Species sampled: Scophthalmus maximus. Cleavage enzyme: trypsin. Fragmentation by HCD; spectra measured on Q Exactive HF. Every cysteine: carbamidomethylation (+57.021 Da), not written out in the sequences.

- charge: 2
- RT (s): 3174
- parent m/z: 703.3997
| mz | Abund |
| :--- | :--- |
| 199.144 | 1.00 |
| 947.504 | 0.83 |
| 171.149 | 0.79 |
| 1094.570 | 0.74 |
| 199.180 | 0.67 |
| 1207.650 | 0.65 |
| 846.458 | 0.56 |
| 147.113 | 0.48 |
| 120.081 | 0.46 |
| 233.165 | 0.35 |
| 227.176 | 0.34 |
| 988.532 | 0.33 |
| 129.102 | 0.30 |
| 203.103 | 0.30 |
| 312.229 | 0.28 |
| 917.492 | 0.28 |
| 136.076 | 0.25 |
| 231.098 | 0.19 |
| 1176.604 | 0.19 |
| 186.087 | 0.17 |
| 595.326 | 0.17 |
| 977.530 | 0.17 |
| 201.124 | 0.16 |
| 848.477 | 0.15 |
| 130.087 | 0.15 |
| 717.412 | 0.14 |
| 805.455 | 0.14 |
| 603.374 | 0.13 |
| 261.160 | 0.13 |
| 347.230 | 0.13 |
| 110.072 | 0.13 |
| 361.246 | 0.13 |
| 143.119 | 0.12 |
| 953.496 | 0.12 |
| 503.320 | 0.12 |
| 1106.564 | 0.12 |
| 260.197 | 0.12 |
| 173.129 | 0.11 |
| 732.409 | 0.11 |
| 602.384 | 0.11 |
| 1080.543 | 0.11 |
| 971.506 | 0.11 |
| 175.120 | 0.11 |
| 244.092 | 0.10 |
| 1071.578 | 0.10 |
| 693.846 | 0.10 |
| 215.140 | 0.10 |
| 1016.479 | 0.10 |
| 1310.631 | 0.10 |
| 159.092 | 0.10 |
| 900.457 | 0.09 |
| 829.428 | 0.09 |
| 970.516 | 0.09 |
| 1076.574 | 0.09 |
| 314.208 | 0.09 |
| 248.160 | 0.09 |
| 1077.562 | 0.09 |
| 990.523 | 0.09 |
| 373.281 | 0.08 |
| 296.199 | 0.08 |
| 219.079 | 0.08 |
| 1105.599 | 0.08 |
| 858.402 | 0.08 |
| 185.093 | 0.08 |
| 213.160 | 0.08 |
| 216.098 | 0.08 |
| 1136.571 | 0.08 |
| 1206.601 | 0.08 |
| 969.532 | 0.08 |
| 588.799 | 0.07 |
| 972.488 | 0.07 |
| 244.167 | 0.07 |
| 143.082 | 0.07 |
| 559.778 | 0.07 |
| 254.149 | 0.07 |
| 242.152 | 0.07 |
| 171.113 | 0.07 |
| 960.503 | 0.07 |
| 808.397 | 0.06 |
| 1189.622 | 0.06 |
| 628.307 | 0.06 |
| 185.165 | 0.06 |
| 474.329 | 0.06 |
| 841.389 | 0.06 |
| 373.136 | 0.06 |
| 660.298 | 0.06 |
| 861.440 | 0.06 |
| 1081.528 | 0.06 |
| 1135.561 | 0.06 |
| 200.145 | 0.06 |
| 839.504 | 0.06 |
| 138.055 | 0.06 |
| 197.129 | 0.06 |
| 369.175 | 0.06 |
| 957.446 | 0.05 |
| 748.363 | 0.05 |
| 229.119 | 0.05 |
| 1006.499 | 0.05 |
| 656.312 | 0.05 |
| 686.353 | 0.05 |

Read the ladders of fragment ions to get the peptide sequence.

Taking the precursor at m/z 703.3997 with its charge of 2+, we get a neutral mass of 1404.785 Da.

y series, C-terminal end first, starting from the mass of water plus a proton (19.018):
y1 147.113: +128.095 = K
y2 248.160: +101.047 = T
y3 347.230: +99.070 = V
y(n) 503.320: +156.090 = maybe R, or G + V; order not shown
y(n) 602.384: +99.064 = V
y(n) 717.412: +115.028 = D
y(n) 846.458: +129.046 = E
y(n) 947.504: +101.046 = T
y(n) 1094.570: +147.066 = F
y(n) 1207.650: +113.080 = L/I
Gap from the last y ion to MH+: 198.14 = a mass that would fit V + V

b series read N-terminus first; origin at a proton (1.007):
b2 199.144: +198.137 = a mass that would fit V + V
b3 312.229: +113.085 = L/I
b(n) 960.503: +648.274 = a stretch of undetermined residues

b 960.503 plus y 503.320 differs from the neutral mass plus two protons by 57.02 = G
b 960.503 plus y 347.230 differs from the neutral mass plus two protons by 99.07 = V

These steps get as far as (198.137 Da)LFTEDVGVVTK, leaving the gaps open. L is written for L/I.

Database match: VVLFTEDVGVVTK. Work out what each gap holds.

198.137 Da is VV, whose residues add up to 198.137.
The peptide's calculated mass is 1404.786 Da.

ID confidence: secure
Fragment assignments: imm F (120.08), y1-H2O (129.10), y1-NH3 (130.09), y1 (147.11), a2 (171.15), int VT-CO (173.13), int VL-CO (185.17), b2 (199.14), int VT (201.12), int TE-CO (203.10), int VL (213.16), int TE (231.10), int LF-CO (233.17), y2 (248.16), int LF (261.16), b3 (312.23), y3 (347.23), y5 (503.32), y11-H2O(2+) (595.33), y6 (602.38), y7 (717.41), y8-NH3 (829.43), y8 (846.46), y9 (947.50), b9 (960.50), y10-H2O (1076.57), y10 (1094.57), y11 (1207.65)
Looks chimeric with: LLSLTNEEAM[Oxidation]AANEELTIK (3+, m/z 702.69): b2 (227.18), y2 (260.20), b3 (314.21), y3 (361.25), y4 (474.33), y5 (603.37), y6 (732.41), y8 (917.49), b9 (971.51), y9 (988.53), y10 (1135.56), y11 (1206.60)